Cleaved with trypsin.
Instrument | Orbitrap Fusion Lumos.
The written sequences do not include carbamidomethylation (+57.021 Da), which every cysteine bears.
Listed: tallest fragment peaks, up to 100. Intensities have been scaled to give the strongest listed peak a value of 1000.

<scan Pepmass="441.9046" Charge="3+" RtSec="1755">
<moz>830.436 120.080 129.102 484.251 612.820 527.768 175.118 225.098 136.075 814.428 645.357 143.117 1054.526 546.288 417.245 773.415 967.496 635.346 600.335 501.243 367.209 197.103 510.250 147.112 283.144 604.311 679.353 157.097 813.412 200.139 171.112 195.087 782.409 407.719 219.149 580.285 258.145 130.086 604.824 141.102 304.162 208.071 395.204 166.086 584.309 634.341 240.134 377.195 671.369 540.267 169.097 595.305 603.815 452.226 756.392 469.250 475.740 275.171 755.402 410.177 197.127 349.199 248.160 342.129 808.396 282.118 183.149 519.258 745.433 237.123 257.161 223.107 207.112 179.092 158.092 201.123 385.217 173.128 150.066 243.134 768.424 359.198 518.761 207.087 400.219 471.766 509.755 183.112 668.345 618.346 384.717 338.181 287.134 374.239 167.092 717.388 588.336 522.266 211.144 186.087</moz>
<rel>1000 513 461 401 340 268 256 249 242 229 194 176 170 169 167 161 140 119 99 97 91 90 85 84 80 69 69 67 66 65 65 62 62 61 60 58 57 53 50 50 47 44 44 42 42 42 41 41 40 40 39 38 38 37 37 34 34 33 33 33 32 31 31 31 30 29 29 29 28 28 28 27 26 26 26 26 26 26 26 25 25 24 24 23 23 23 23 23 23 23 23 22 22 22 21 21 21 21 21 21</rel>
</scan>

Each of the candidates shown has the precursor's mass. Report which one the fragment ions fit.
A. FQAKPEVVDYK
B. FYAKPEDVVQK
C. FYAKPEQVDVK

Answer: B

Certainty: 99%
What each peak is:
| m/z | ion |
|---|---|
| 120.080 | imm(F) |
| 129.102 | y1-H2O |
| 136.075 | imm(Y) |
| 814.428 | y7 |
| 147.112 | y1 |
| 283.144 | a2 |
| 407.719 | y7++ |
| 580.285 | b10-H2O++ |
| 258.145 | y2-NH3 |
| 130.086 | y1-NH3 |
| 304.162 | b5++ |
| 475.740 | b8++ |
| 275.171 | y2 |
| 257.161 | y2-H2O |
| 359.198 | y6++ |
| 471.766 | y8++ |
| 374.239 | y3 |
| 717.388 | y6 |
| 588.336 | y5 |